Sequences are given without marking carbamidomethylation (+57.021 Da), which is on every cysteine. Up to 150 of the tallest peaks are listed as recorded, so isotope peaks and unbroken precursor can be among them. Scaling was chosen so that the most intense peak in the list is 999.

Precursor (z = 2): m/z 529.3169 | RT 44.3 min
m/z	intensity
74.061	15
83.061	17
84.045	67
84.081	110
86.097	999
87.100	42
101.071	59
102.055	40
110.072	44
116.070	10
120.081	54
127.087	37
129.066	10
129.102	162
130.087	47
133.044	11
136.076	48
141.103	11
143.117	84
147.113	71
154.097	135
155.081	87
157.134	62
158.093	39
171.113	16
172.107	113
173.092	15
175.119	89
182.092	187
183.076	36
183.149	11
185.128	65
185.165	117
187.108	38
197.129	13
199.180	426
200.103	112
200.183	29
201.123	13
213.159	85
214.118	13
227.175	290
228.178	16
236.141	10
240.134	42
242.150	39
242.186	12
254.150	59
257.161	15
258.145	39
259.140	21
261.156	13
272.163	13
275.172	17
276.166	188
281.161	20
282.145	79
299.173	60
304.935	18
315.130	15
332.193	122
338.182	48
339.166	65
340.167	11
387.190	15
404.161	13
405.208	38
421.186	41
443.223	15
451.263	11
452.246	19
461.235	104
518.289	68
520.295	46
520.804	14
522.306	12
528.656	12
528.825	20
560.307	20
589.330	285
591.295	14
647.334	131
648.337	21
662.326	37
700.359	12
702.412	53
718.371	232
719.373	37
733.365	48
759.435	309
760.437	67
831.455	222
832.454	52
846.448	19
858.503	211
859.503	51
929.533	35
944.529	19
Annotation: 84.045 = imm. E-H2O; 84.081 = imm. K-NH3; 86.097 = imm. L/I; 87.100 = imm. L/I isotope; 101.071 = imm. Q; 102.055 = imm. E; 129.102 = y1-H2O; 130.087 = y1-NH3; 147.113 = y1; 157.134 = int. IA-CO; 185.128 = int. IA; 187.108 = int. SV; 199.180 = a2; 200.183 = a2 isotope; 227.175 = b2; 228.178 = b2 isotope; 257.161 = y2-H2O; 258.145 = y2-NH3; 275.172 = y2; 315.130 = int. EGQ; 332.193 = y3; 443.223 = y4-H2O; 461.235 = y4; 520.804 = precursor-NH3++; 560.307 = y5; 647.334 = y6; 648.337 = y6 isotope; 700.359 = y7-H2O; 718.371 = y7; 719.373 = y7 isotope; 831.455 = y8; 832.454 = y8 isotope
Peptide: ILIASVEGQK, probability 99%
Formula: C47H84N12O15
Calculated monoisotopic mass: 1056.6179 Da
Mass error: +1.3 ppm
Matched intensity: 50%
Cleavages seen: 8 of 9

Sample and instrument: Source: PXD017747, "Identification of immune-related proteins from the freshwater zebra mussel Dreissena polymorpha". Origin (species): Dreissena polymorpha. Protein digestion was performed with trypsin. Analysis was carried out on Q Exactive HF.